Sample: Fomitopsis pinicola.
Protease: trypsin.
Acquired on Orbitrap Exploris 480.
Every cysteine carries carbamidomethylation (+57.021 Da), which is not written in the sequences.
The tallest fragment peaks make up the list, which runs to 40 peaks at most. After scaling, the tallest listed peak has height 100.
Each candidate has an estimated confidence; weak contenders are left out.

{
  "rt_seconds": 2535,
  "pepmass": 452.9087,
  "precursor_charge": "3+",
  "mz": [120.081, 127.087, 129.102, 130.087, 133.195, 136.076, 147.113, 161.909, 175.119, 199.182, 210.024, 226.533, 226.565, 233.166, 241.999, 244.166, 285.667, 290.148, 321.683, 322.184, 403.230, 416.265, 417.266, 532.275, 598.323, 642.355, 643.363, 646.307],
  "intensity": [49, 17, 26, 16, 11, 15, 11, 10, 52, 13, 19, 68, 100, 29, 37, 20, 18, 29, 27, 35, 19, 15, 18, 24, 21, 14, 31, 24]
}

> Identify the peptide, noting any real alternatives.
GPSKDILNEIDR
Assignment confidence: 99%

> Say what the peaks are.
127.087 = a2, 175.119 = y1, 290.148 = y2, 403.230 = y3, 532.275 = y4, 598.323 = b6, 646.307 = y5

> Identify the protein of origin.
T-complex protein 1 subunit gamma (DAEQUDRAFT_722064, A0A165THD1, Daedalea quercina), residues 380 to 391; the same sequence is also encoded elsewhere (other genes: 1).

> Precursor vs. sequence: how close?
From the calculated m/z, 452.9088, an error of -0.2 ppm follows.

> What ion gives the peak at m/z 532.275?
m/z 532.275 is assigned as y4, that is, the last 4 residues (EIDR), charge 1+.

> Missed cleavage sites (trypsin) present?
Yes, 1: after K4.